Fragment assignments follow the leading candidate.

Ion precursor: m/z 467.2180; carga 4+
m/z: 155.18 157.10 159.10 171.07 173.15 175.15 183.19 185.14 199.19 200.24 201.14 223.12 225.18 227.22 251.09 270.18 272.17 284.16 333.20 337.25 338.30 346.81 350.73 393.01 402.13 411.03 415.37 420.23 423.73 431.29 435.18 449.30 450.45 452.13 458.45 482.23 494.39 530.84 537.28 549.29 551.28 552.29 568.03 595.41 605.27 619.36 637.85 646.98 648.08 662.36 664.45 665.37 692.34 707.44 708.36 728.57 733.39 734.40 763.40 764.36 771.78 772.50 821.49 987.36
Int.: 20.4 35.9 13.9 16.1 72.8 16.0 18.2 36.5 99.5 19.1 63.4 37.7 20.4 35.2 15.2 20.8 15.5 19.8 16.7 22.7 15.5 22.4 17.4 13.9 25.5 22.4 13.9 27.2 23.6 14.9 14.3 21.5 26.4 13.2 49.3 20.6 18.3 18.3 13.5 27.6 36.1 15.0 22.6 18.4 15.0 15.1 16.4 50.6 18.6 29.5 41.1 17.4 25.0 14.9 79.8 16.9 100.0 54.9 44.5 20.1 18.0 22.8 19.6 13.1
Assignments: [(337.25, "y3"), (452.13, "y4"), (763.40, "y7"), (987.36, "y9"), (494.39, "y9^2"), (568.03, "y10^2"), (646.98, "y12^2"), (728.57, "y13^2"), (771.78, "y14^2"), (227.22, "b2"), (435.18, "y4-NH3"), (199.19, "a2"), (764.36, "y7 M+1")]
Likeliest peptide: LLPSYSAFSHSSHDSCK (confident)
Explained intensity: 22% | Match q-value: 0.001 | Source protein: Protocadherin 1 (Pcdh1, F7BJK1) | Position in protein: 1026-1042 | Observed mass: 1864.843 Da

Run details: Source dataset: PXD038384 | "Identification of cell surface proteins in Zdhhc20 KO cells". Biological source: Mus musculus. The sample: material: pancreatic cancer cells; genotype: wild type (parental); extract: cell surface biotinylation enrichment. Proteolysis was carried out with trypsin. Instrument and fragmentation method: Orbitrap Fusion Lumos, HCD. Expect fragment mass errors of up to 0.5 m/z.